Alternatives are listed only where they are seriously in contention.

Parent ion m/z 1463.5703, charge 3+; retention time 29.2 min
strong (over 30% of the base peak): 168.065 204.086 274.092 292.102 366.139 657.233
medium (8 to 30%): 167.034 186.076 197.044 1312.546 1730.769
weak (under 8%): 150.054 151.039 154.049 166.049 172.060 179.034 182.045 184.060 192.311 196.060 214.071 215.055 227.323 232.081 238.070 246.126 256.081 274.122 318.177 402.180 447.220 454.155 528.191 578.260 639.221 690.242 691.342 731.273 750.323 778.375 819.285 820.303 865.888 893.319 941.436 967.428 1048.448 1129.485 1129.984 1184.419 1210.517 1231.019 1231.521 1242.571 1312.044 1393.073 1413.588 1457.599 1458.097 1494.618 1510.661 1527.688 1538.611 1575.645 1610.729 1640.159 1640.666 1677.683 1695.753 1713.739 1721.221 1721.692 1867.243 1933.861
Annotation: 274.092 -> NeuAc-H2O oxonium, 204.086 -> HexNAc oxonium, 366.139 -> HexHexNAc oxonium, 657.233 -> HexHexNAcNeuAc oxonium, 168.065 -> HexNAc-2H2O oxonium, 292.102 -> NeuAc oxonium, 186.076 -> HexNAc-H2O oxonium, 1730.769 -> Y1, 528.191 -> Hex2HexNAc oxonium, 1527.688 -> Y0, 865.888 -> Y1^2, 778.375 -> y7, 1129.984 -> Y4^2 13C, 246.126 -> a2, 1933.861 -> Y2, 578.260 -> y5, 274.122 -> b2, 941.436 -> y8, 1129.485 -> Y4^2, 318.177 -> y3, 447.220 -> y4, 402.180 -> b3, 750.323 -> b6, 691.342 -> y6, 1048.448 -> Y3^2, 1210.517 -> b10, 967.428 -> Y2^2
Match: C[Carbamidomethyl]IQAN[Glycan:HexNAc5Hex6NeuAc3]YSLMENGK
Probability: 90%
Mods: carbamidomethylation on C1 and an N-glycan of composition HexNAc5Hex6NeuAc3 on N5
Formula: C172H278N26O101S2
Theoretical neutral mass: 4387.6858 Da
Bond coverage: 8 of 12
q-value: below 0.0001
Precursor neutral mass: 4387.689 Da
Residues whose order the peaks leave open: C1-I2, A4-N5, N11-K13

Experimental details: Sample conditions: material: plasma. Digest: trypsin. Fragmentation = HCD.